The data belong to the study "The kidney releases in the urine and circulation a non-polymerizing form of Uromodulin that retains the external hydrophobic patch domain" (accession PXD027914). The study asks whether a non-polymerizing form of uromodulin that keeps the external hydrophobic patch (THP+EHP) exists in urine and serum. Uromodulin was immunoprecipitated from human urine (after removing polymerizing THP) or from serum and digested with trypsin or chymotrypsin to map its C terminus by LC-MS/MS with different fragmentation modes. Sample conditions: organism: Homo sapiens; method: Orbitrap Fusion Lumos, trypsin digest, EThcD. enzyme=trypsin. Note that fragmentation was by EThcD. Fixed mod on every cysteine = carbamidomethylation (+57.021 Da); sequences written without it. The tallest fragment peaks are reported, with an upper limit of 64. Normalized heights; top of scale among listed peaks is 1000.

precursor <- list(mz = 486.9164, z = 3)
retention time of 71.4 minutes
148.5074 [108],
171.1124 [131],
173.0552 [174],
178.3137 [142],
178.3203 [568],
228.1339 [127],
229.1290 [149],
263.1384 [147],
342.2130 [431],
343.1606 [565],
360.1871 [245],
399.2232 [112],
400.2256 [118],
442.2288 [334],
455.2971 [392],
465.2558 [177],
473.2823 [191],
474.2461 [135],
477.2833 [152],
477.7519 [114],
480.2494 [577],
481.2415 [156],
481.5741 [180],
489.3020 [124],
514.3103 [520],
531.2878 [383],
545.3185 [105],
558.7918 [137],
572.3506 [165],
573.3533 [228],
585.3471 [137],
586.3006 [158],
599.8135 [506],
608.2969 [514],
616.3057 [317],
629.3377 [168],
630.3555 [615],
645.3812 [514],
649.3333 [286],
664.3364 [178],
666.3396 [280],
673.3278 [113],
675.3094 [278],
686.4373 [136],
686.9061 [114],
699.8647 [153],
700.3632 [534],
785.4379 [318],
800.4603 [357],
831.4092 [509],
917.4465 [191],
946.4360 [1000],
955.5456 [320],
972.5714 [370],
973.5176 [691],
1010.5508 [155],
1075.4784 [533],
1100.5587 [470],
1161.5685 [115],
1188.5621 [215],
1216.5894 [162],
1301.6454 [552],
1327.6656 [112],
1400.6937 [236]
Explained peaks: {"y8++": 558.7918, "y9++": 616.3057, "y10++": 673.3278, "z4": 514.3103, "z5": 629.3377, "z6": 785.4379, "z8": 1100.5587, "z9++": 608.2969, "b2": 228.1339, "b3": 343.1606, "c3": 360.1871, "c5": 675.3094, "c6": 831.4092, "c7": 946.4360, "c8": 1075.4784, "c9": 1188.5621, "c10": 1301.6454, "z9+H": 1216.5894, "precursor-NH3+++": 481.2415, "precursor-NH3+++ isotope": 481.5741}
Top hit: LNDEWRDELLR [0.99]
PTMs: none
Elemental formula: C63H99N19O21
Calculated monoisotopic mass: 1457.7263 Da
Residues whose order the peaks leave open: E4-W5